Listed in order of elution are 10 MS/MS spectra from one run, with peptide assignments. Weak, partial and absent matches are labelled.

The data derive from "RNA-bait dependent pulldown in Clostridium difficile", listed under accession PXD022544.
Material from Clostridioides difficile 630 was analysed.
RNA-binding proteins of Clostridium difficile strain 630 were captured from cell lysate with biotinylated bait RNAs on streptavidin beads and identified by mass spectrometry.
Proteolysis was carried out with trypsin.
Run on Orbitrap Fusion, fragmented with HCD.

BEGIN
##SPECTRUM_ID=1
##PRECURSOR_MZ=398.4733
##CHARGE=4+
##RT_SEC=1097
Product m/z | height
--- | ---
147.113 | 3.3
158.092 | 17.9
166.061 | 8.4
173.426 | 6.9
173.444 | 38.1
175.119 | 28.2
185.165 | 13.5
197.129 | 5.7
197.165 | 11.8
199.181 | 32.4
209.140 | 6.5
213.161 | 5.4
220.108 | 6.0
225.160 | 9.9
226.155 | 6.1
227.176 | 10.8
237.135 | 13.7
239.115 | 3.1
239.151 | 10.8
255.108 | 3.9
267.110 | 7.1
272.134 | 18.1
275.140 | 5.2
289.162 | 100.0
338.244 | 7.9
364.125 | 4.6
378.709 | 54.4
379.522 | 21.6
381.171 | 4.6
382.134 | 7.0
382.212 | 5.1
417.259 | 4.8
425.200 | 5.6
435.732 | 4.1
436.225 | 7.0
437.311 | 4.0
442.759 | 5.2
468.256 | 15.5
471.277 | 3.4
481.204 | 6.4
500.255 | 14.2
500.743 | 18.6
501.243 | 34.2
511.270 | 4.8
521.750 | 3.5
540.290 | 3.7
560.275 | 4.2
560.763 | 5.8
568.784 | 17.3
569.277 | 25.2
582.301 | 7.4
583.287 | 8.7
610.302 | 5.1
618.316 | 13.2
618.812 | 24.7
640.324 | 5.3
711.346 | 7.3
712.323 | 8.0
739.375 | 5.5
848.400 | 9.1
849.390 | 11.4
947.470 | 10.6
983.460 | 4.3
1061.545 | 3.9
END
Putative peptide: KLIVHEN[Deamidated]VRPDNR, 98%
Molecular formula: C68H115N23O21
Precursor mass error: +0.2 ppm
Matched intensity: 64%
Bonds covered: 8 of 12
Ions assigned: 158.09 = y1-17, 175.12 = y1, 185.17 = IV-28 internal, 199.18 = LI-28 internal, 209.14 = VH-28 internal, 213.16 = IV internal, 225.16 = b2-17, 227.18 = LI internal, 237.14 = VH internal, 239.12 = HE-28 internal, 267.11 = HE internal, 272.13 = y2-17, 289.16 = y2, 338.24 = b3-17, 364.13 = HEN[Deamidated]-18 internal, 378.71 = y6(2+), 382.13 = HEN[Deamidated] internal, 436.23 = y7(2+), 437.31 = b4-17, 468.26 = N[Deamidated]VRP internal, 481.20 = VHEN[Deamidated] internal, 500.74 = y8(2+), 501.24 = y4, 560.28 = y9-18(2+), 560.76 = y9-17(2+), 569.28 = y9(2+), 610.30 = y10-17(2+), 618.81 = y10(2+), 640.32 = y5-17, 739.38 = y6-17, 983.46 = y8-17

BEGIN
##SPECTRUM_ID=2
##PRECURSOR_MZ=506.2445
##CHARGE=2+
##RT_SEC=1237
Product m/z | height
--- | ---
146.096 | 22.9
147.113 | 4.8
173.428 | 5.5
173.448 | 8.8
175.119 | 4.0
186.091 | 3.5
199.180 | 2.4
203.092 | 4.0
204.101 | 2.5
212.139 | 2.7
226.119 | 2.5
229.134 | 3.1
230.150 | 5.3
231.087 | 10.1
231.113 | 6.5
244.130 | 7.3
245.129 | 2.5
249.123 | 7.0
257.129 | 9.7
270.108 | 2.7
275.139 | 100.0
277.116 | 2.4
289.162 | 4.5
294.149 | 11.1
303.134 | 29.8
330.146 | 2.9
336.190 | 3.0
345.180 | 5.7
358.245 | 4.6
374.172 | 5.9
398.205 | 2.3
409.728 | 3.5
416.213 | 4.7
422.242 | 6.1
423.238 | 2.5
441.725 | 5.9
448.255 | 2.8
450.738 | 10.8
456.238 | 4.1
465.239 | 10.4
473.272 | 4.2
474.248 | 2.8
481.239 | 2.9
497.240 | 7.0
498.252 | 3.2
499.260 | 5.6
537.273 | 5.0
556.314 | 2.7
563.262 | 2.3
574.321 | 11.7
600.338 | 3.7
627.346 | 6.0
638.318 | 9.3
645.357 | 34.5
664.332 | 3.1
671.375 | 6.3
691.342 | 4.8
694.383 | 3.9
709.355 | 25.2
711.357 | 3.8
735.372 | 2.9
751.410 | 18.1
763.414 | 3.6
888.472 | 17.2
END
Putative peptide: [Delta:H(2)C(2)]-EFATDKM[Oxidation]K, 70%
Ions assigned: 147.11 = y1, 230.15 = y2-64, 275.14 = a2, 294.15 = y2, 303.13 = b2, 358.25 = y3-64, 374.17 = b3, 416.21 = ATDK internal, 422.24 = y3, 473.27 = y4-64, 474.25 = precursor-64(2+), 497.24 = precursor-18(2+), 537.27 = y4, 574.32 = y5-64, 638.32 = y5, 645.36 = y6-64, 691.34 = y6-18, 709.36 = y6

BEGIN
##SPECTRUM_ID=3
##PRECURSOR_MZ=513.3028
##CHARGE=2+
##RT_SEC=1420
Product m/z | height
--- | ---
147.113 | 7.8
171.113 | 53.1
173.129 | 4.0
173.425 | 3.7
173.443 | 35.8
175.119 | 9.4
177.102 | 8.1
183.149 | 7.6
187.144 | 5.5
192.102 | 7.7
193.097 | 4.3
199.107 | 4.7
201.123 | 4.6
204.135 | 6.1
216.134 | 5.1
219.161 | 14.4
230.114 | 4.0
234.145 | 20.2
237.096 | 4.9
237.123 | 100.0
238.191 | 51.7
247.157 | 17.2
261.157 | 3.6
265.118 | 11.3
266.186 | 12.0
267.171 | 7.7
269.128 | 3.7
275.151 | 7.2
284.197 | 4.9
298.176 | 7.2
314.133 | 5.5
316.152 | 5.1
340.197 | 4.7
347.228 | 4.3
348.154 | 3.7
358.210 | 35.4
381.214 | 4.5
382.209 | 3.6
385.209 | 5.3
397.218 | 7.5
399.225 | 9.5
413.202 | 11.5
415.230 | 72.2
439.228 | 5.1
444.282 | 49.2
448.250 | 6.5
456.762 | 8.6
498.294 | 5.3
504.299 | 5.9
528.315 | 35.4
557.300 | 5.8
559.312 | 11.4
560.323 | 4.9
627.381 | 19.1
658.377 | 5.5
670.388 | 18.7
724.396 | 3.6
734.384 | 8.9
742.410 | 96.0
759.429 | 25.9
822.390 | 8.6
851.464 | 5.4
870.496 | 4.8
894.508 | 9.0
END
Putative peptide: IK[Acetyl]DVIGPGGK, 85%; [Acetyl]-IKDVIGPGGK, 5%
Molecular formula: C46H80N12O14
Precursor mass error: -0.6 ppm
Matched intensity: 38%
Bonds covered: 9 of 9
Ions assigned (best match): 147.11 = y1, 204.14 = y2, 261.16 = y3, 266.19 = b2-18, 267.17 = b2-17, 284.20 = b2, 340.20 = y4-18, 358.21 = y4, 381.21 = b3-18, 385.21 = K[Acetyl]DV internal, 399.23 = b3, 415.23 = y5, 448.25 = y9-17(2+), 456.76 = y9(2+), 498.29 = b4, 504.30 = precursor-18(2+), 528.32 = y6, 627.38 = y7, 724.40 = y8-18, 742.41 = y8, 894.51 = y9-18

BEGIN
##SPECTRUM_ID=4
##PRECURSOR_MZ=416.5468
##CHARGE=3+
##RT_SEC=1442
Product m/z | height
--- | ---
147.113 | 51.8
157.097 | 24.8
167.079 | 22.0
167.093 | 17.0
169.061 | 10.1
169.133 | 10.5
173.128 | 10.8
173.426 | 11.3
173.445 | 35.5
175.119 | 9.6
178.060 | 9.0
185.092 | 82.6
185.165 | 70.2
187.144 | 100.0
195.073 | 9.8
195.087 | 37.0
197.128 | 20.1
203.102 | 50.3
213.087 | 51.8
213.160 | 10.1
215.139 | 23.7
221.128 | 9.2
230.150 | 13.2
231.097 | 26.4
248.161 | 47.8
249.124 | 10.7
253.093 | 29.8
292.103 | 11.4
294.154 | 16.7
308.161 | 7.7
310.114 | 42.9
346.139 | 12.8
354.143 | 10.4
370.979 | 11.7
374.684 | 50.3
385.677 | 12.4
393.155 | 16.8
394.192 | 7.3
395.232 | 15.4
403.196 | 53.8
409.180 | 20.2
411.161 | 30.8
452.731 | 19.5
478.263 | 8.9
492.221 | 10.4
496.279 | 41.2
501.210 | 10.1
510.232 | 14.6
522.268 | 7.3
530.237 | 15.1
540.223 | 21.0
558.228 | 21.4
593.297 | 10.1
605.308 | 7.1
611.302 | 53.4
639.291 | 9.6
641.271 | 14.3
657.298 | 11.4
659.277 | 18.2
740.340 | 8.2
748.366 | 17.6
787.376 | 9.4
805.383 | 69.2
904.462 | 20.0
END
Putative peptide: [Acetyl]-STLVGHDTFTK, 90%
Molecular formula: C55H86N14O19
Precursor mass error: -0.6 ppm
Matched intensity: 71%
Bonds covered: 9 of 10
Ions assigned: 147.11 = y1, 157.10 = VG internal, 167.09 = GH-28 internal, 185.17 = LV-28 internal, 187.14 = TL-28 internal, 195.09 = GH internal, 197.13 = TL-18 internal, 203.10 = a2, 213.09 = b2-18, 213.16 = LV internal, 215.14 = TL internal, 221.13 = TF-28 internal, 230.15 = y2-18, 231.10 = b2, 248.16 = y2, 249.12 = TF internal, 253.09 = HD internal, 294.15 = VGH internal, 310.11 = GHD internal, 354.14 = HDT internal, 374.68 = y6(2+), 394.19 = y7-18(2+), 395.23 = y3, 403.20 = y7(2+), 409.18 = VGHD internal, 411.16 = GHDT internal, 452.73 = y8(2+), 478.26 = y4-18, 496.28 = y4, 501.21 = HDTF internal, 593.30 = y5-18, 611.30 = y5, 748.37 = y6, 787.38 = y7-18, 805.38 = y7, 904.46 = y8

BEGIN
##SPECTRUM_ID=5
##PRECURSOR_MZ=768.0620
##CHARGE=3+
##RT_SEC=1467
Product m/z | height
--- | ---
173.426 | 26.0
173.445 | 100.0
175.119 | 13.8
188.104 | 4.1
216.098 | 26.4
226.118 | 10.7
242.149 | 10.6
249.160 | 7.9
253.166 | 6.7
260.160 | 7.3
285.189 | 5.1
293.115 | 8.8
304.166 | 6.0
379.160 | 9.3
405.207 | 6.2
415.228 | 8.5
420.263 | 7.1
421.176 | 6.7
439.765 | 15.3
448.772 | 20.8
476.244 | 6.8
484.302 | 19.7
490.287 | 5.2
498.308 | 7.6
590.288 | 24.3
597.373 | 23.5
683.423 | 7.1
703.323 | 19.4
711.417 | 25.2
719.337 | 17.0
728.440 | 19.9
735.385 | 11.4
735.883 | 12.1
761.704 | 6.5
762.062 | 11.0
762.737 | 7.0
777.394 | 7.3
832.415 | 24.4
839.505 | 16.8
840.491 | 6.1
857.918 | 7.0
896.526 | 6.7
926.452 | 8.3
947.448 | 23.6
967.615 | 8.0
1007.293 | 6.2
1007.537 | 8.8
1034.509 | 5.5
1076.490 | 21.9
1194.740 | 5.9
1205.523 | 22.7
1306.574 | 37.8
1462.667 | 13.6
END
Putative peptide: LRDVINKGVTEEDLENATER as its M+1 isotope, 99%
Molecular formula: C95H161N29O37
Matched intensity: 54%
Bonds covered: 15 of 19
Ions assigned: 175.12 = y1, 253.17 = b2-17, 304.17 = y2, 405.21 = y3, 420.26 = b7(2+), 439.77 = b8-18(2+), 448.77 = b8(2+), 476.24 = y4, 498.31 = b9(2+), 590.29 = y5, 597.37 = b5, 683.42 = a6, 703.32 = y12(2+), 711.42 = b6, 719.34 = y6, 735.39 = b13(2+), 735.88 = b13(2+) iso1, 762.06 = precursor-17(3+), 832.42 = y7, 839.51 = b7, 896.53 = b8, 947.45 = y8, 1076.49 = y9, 1205.52 = y10, 1306.57 = y11, 1462.67 = y13

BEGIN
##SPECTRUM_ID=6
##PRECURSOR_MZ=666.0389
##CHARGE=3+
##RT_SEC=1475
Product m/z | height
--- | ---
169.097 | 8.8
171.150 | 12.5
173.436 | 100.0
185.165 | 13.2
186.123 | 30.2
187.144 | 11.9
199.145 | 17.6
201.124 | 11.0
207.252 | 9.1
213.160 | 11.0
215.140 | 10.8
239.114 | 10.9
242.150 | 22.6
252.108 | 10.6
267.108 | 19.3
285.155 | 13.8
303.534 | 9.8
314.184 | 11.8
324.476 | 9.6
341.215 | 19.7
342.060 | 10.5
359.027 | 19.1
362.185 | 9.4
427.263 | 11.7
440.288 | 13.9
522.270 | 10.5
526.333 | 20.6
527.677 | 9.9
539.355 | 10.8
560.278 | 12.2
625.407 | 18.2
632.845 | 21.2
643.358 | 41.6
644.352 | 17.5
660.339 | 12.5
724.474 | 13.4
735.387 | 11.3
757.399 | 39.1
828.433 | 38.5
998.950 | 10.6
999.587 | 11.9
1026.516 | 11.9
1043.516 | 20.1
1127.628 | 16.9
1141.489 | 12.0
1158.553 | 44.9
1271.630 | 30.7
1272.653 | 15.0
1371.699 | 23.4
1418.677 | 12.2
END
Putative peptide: GKGAIVVVIDNTANPNREK as its M+1 isotope, 99%
Molecular formula: C85H147N27O28
Matched intensity: 42%
Bonds covered: 11 of 18
Ions assigned: 169.10 = b2-17, 186.12 = b2, 242.15 = GAI internal, 314.18 = b4, 427.26 = b5, 522.27 = y9(2+), 526.33 = b6, 625.41 = b7, 643.36 = y5, 724.47 = b8, 735.39 = y13(2+), 757.40 = y6, 828.43 = y7, 1026.52 = y9-17, 1043.52 = y9, 1158.55 = y10, 1271.63 = y11

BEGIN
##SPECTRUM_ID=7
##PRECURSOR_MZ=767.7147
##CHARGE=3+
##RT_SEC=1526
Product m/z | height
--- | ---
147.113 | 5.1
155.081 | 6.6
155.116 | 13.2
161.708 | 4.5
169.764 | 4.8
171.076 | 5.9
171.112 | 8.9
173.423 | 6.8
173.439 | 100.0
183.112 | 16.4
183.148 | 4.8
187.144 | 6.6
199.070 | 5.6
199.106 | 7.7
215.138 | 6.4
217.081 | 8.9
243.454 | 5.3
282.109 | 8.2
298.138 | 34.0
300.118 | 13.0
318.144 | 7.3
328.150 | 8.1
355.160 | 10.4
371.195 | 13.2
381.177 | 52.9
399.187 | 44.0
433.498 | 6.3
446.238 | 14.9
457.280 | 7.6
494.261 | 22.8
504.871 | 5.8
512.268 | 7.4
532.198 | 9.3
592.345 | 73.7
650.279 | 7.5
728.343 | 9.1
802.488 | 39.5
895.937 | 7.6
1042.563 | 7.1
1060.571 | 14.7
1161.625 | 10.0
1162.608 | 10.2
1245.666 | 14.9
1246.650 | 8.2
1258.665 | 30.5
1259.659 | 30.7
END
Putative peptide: [Delta:H(2)C(2)]-VGDTITDSNNPTEEPLPGYKK, 90%
Precursor mass error: +2.2 ppm
Matched intensity: 68%
Bonds covered: 11 of 20
Ions assigned: 147.11 = y1, 155.08 = PG internal, 155.12 = a2, 171.11 = PT-28 internal, 183.11 = b2, 187.14 = TI-28 internal, 199.07 = DT-18 internal, 199.11 = PT internal, 215.14 = TI internal, 217.08 = DT internal, 298.14 = b3, 318.14 = PGY internal, 328.15 = PTE internal, 371.20 = a4, 381.18 = b4-18, 399.19 = b4, 446.24 = PGYK internal, 494.26 = b5-18, 512.27 = b5, 592.35 = y5, 728.34 = b7, 802.49 = y7, 1042.56 = y9-18, 1060.57 = y9, 1161.63 = y10, 1258.67 = y11, 1259.66 = y11 iso1

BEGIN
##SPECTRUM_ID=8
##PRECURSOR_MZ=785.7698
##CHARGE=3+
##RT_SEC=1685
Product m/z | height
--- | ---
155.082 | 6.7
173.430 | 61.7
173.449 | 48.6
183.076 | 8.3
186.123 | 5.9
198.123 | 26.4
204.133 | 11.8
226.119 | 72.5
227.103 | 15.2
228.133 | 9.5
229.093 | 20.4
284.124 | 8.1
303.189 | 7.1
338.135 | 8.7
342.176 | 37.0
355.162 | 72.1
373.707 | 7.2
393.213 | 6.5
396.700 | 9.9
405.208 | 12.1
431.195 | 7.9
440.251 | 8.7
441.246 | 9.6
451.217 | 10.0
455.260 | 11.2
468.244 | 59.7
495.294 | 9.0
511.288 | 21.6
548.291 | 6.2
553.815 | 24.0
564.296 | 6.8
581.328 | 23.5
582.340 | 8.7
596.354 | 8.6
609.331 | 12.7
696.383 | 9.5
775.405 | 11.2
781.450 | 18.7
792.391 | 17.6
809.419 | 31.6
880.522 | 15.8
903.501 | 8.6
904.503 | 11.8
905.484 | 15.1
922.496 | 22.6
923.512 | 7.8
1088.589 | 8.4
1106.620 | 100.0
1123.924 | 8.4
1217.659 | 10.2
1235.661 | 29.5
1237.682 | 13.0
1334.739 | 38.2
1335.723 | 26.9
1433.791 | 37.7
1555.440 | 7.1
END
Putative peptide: [Delta:H(2)C(2)]-AQELINNIVVEPEVGKTYKGK, 65%
Ions assigned: 186.12 = y2-18, 198.12 = a2, 204.13 = y2, 226.12 = b2, 227.10 = EP internal, 228.13 = IN internal, 229.09 = NN internal, 338.14 = b3-17, 342.18 = INN internal, 355.16 = b3, 393.21 = KTY internal, 440.25 = a4, 441.25 = NNIV internal, 451.22 = b4-17, 455.26 = LINN internal, 468.24 = b4, 495.29 = y4, 511.29 = PEVGK internal, 553.82 = y10(2+), 564.30 = b5-17, 581.33 = b5, 609.33 = y11-18(2+), 781.45 = y7, 792.39 = b7-17, 809.42 = b7, 880.52 = y8, 905.48 = b8-17, 922.50 = b8, 1106.62 = y10, 1217.66 = y11-18, 1235.66 = y11, 1334.74 = y12, 1433.79 = y13

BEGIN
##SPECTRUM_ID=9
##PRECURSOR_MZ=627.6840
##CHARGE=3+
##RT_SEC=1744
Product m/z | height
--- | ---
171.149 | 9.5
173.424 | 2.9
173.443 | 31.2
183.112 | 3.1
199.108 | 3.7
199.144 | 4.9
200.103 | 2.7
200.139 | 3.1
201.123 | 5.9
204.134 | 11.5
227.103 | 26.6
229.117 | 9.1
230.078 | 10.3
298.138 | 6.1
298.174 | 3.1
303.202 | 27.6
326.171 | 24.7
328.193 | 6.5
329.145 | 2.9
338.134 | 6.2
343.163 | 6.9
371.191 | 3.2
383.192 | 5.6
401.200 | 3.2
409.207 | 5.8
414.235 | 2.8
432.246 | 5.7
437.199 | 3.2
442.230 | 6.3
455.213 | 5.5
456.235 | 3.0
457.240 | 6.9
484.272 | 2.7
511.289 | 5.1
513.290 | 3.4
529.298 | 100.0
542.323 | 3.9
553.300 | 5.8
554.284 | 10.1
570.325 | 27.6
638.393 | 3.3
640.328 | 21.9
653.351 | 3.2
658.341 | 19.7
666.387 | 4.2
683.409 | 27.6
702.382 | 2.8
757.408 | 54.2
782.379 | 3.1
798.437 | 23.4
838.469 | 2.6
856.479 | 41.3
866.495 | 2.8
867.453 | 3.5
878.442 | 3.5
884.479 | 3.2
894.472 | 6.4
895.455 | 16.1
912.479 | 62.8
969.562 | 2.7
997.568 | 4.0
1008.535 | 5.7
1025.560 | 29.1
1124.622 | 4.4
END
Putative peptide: KAQELIN[Deamidated]NIVVEPEVGK, 98%
Molecular formula: C83H141N21O28
Precursor mass error: +2.5 ppm
Matched intensity: 86%
Bonds covered: 13 of 16
Ions assigned: 171.15 = VV-28 internal, 183.11 = b2-17, 199.11 = EP-28 internal, 199.14 = VV internal, 200.10 = AQ internal, 200.14 = b2, 201.12 = IN[Deamidated]-28 internal, 204.13 = y2, 227.10 = EP internal, 229.12 = IN[Deamidated] internal, 230.08 = N[Deamidated]N internal, 303.20 = y3, 326.17 = VEP internal, 329.15 = AQE internal, 343.16 = IN[Deamidated]N internal, 371.19 = QEL internal, 383.19 = PEVG internal, 414.24 = y4-18, 432.25 = y4, 442.23 = AQEL internal, 455.21 = VEPE internal, 457.24 = b4, 511.29 = y5-18, 513.29 = b9(2+), 529.30 = y5, 553.30 = b5-17, 570.33 = b5, 640.33 = y6-18, 658.34 = y6, 666.39 = b6-17, 683.41 = b6, 757.41 = y7, 798.44 = b7, 838.47 = y8-18, 856.48 = y8, 884.48 = a8, 894.47 = b8-18, 895.46 = b8-17, 912.48 = b8, 969.56 = y9, 997.57 = a9, 1008.54 = b9-17, 1025.56 = b9, 1124.62 = b10

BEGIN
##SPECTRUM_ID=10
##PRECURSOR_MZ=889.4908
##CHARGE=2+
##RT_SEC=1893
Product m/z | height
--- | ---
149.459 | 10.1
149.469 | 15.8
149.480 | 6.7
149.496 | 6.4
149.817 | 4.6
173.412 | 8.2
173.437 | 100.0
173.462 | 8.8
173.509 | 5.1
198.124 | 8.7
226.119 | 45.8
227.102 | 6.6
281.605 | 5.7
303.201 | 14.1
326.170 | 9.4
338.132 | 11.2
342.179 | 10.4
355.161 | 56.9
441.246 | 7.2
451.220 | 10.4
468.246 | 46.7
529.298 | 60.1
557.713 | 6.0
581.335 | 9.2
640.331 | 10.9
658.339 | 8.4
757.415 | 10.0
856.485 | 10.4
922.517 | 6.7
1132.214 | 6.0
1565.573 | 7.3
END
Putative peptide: [Delta:H(2)C(2)]-AQELINNIVVEPEVGK, 90%
Precursor mass error: +2.7 ppm
Matched intensity: 64%
Bonds covered: 9 of 15
Ions assigned: 198.12 = a2, 226.12 = b2, 227.10 = EP internal, 303.20 = y3, 326.17 = VEP internal, 338.13 = b3-17, 342.18 = INN internal, 355.16 = b3, 441.25 = NNIV internal, 451.22 = b4-17, 468.25 = b4, 529.30 = y5, 581.34 = b5, 640.33 = y6-18, 658.34 = y6, 757.42 = y7, 856.49 = y8, 922.52 = b8